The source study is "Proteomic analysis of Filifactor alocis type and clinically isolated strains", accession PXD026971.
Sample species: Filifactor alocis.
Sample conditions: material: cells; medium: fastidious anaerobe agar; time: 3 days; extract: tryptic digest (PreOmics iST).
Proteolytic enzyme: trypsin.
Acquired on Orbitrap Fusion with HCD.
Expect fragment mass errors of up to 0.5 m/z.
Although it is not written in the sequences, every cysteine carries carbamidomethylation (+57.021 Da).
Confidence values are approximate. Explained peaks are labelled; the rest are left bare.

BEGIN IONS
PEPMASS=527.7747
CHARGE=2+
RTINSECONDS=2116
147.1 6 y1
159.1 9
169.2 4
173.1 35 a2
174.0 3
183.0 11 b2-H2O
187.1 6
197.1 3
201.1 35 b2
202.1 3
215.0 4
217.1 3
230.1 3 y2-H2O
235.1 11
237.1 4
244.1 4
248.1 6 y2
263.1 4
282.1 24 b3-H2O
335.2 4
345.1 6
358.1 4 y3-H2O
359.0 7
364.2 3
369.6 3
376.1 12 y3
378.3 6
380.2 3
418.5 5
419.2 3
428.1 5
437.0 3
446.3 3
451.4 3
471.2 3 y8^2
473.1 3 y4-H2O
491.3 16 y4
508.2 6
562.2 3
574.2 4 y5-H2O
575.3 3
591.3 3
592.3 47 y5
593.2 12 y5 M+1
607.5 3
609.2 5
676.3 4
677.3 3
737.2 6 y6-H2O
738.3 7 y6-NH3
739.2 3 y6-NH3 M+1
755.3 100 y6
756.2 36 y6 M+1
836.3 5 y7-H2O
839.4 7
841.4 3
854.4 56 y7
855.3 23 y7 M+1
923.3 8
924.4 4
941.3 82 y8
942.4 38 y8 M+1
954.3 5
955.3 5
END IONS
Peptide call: ISVYTDQTK
Assignment confidence: 99%
Mods: none; Elemental formula: C46H75N11O17; Calculated mass: 1053.5342 Da; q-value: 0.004; Organism: Filifactor alocis; Neutral mass: 1053.535 Da; Order taken from the database: none